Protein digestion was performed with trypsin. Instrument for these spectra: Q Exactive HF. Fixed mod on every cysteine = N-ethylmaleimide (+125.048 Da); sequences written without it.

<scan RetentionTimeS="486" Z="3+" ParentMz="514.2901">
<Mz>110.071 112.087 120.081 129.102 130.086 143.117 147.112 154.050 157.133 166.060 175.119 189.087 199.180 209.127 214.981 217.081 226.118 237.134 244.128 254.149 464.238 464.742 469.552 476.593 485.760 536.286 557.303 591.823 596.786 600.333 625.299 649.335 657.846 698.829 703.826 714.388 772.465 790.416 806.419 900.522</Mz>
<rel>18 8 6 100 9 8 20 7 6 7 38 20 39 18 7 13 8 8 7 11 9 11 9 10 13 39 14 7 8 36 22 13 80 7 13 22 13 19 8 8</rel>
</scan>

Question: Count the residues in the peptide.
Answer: 13 residues in total.

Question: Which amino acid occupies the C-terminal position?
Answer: Arginine [R].

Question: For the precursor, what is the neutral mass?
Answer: Multiplying (m/z − 1.00728) by 3 gives a neutral mass of 1539.848 Da.

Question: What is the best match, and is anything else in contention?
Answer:
1. LLDKTTVSHNTRR [99%]

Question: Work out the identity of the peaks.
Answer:
m/z 110.071: imm. H
m/z 112.087: imm. R-NH3
m/z 175.119: y1
m/z 199.180: a2
m/z 244.128: internal DK
m/z 476.593: y12+++
m/z 485.760: y8++
m/z 536.286: y9++
m/z 591.823: y10-NH3++
m/z 600.333: y10++
m/z 649.335: y11-NH3++
m/z 657.846: y11++
m/z 714.388: y12++